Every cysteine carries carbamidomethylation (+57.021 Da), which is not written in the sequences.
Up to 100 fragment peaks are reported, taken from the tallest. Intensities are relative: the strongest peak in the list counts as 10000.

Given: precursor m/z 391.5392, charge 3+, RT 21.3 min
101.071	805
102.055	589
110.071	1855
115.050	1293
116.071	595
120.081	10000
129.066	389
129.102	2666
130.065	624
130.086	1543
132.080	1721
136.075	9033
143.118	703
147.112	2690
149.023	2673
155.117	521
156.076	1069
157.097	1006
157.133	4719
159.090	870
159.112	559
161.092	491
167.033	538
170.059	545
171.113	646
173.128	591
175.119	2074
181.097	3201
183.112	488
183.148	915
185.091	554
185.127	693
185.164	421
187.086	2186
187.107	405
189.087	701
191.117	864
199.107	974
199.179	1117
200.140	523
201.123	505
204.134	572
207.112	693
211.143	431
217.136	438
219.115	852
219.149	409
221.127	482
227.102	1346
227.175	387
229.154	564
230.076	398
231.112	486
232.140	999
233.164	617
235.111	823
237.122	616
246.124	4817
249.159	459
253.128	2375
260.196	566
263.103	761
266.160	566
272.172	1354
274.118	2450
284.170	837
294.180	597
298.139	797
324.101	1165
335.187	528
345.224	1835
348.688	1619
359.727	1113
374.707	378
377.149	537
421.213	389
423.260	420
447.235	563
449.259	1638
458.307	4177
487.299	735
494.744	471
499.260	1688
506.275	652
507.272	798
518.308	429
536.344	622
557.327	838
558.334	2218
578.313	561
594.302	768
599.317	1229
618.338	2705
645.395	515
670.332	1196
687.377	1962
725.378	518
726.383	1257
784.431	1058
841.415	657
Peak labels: 120.081 immonium F, 157.133 a2, 147.112 y1, 129.102 y1-18, 110.071 immonium H, 499.260 y4, 130.086 y1-17, 726.383 y6, 284.170 y2, 101.071 immonium Q, 185.127 b2, 841.415 y7, 266.160 y2-18, 494.744 y8^2, 421.213 y7^2
Candidate: AIFDNISQHK
Conf.: confident
Mods: none | Calculated mass: 1171.5986 Da | Intensity explained: 25% | Bond coverage: 6 of 9

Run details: Sample from Arabidopsis thaliana. Experimental condition: material: anthers; time: flower stage 12-15; genotype: QQS overexpression (35S:QQS-Flag); extract: anti-FLAG immunoprecipitation. Protease used: trypsin. Instrument used: LTQ. Fragmentation used: HCD.